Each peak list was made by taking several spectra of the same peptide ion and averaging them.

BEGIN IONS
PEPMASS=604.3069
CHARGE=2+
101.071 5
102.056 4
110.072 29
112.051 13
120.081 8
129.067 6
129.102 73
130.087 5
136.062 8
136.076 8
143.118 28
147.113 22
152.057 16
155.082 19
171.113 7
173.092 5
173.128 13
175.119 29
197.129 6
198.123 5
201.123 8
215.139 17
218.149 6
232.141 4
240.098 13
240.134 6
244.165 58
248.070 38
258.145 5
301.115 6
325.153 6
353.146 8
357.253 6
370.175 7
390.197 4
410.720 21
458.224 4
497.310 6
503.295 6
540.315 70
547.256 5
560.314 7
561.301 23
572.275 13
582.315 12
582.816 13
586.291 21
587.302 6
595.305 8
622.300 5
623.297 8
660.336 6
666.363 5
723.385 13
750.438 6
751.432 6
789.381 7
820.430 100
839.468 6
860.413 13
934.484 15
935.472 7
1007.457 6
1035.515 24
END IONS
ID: K[Carboxy]TNPGYSAIGR
How sure: very high
Modifications: carboxylation on K1; Monoisotopic mass: 1206.5993 Da; Matched intensity: 26%; Bonds covered: 8 of 10; Source protein: Mannonate dehydratase (uxuA, P24215); Protein's organism: Escherichia coli; Residues the ladder does not order: S7-I9
Marked peaks: 136.08 (immonium Y), 175.12 (y1), 232.14 (y2), 370.18 (b3-H2O), 410.72 (y8++), 503.30 (y5), 595.31 (p-H2O++), 666.36 (y6), 723.39 (y7), 820.43 (y8), 934.48 (y9), 935.47 (y9 isotope), 1035.52 (y10)

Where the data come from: Taxonomy: Escherichia coli. Fragment ions were generated by HCD.